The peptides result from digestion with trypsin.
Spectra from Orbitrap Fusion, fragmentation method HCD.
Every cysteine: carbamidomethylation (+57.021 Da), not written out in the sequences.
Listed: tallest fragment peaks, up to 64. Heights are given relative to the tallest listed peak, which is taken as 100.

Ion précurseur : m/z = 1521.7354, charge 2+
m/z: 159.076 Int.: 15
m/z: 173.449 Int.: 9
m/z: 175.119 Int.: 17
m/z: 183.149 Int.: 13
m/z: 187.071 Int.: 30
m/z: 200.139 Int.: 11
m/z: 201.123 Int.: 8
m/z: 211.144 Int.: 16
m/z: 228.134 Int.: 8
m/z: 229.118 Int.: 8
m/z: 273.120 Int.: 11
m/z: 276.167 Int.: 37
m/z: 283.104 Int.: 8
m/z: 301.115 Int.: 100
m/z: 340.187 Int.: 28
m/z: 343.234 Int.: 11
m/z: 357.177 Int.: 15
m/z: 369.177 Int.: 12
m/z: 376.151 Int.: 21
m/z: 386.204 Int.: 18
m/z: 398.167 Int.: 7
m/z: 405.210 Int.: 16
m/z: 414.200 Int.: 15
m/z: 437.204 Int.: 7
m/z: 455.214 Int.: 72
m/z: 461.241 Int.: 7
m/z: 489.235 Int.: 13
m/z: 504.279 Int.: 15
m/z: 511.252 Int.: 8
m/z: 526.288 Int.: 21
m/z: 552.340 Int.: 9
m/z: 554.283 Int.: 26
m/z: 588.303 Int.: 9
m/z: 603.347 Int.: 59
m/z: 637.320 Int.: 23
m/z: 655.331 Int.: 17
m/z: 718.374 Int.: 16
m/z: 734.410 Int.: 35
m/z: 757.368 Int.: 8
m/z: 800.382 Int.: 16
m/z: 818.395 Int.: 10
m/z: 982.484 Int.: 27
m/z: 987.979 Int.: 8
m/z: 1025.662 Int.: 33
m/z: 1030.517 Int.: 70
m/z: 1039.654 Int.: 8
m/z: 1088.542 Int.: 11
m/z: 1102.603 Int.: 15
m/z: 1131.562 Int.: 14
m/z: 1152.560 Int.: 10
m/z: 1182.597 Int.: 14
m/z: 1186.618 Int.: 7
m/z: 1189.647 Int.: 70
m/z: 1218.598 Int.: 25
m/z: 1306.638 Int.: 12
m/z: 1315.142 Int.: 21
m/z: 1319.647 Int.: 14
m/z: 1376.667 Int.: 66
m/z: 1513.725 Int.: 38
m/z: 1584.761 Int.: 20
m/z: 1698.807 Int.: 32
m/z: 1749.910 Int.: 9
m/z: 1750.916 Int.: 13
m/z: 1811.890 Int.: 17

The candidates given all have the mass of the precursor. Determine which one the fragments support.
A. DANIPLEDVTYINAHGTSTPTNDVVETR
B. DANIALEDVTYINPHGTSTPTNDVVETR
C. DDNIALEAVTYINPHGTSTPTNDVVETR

Answer: A
Compare the matched b and y ions: 22 for A, 17 for B and 13 for C.

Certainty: 0.99
Peak annotations:
b3 301.115
PLED internal 455.214
y9 1030.517
y13 1376.667
y5 603.347
y14 1513.725
y2 276.167
y16 1698.807
b2 187.071
PLE internal 340.187
PLEDV internal 554.283
y11 1218.598
y24^2+ 1315.142
y15 1584.761
a4 386.204
y1 175.119
PLEDVT internal 655.331
y17 1811.890
IP internal 211.144
y3 405.210
y6 718.374
y4 504.279
b4 414.200
a2 159.076
y10 1131.562
y12 1319.647
IP-28 internal 183.149
y24-17^2+ 1306.638
NI-28 internal 200.139
a3 273.120
b3-18 283.104
b5 511.252
VE internal 229.118
y14^2+ 757.368
y18^2+ 987.979
VT internal 201.123
NI internal 228.134